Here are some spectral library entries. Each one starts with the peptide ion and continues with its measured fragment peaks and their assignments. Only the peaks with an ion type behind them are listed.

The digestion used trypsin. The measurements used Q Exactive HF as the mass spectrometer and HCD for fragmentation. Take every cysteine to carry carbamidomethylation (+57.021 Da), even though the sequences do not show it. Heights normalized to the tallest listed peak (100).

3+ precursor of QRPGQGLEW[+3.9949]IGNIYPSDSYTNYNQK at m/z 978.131
268.14 31 b2-NH3
285.17 37 b2
552.28 13 y4
658.79 28 y11 2+
661.84 18 b12-H2O 2+
662.33 23 b12-NH3 2+
666.32 20 y5
670.84 23 b12 2+
718.87 30 b13-NH3 2+
727.38 19 b13 2+
767.37 21 y6
866.45 34 b8
1017.47 19 y8
1039.50 17 b9-NH3
1056.53 30 b9
1132.49 14 y9
1169.60 16 b10
1219.53 18 y10
1299.54 18 y11-NH3
1316.58 100 y11
1322.66 23 b12-H2O
1323.66 45 b12-NH3
1340.68 13 b12
1479.64 24 y12
Probability: 90%

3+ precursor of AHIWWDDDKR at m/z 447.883
110.07 77 imm. H
159.09 79 imm. W
175.12 80 y1
181.11 27 a2
209.10 100 b2
209.62 27 y3 2+
303.21 91 y2
322.19 49 b3
533.27 19 y4
648.30 24 y5
834.37 29 y6
Probability: 99%

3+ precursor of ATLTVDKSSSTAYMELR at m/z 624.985
136.08 100 imm. Y
145.10 45 a2
155.08 24 b2-H2O
171.08 14 internal ST-H2O
173.09 44 b2
173.13 37 internal TV-CO
175.12 44 y1
183.11 13 internal TV-H2O
187.14 64 internal TL-CO
189.09 14 internal ST
197.13 14 internal TL-H2O
201.12 90 internal TV
215.14 34 internal TL
244.13 27 internal DK
268.17 29 b3-H2O
288.20 52 y2
369.21 16 b4-H2O
417.25 25 y3
548.29 61 y4
636.82 12 y11 2+
694.33 19 y12 2+
711.35 96 y5
743.86 14 y13 2+
782.39 49 y6
883.44 27 y7
970.47 25 y8
1057.50 42 y9
1144.53 57 y10
Probability: 85%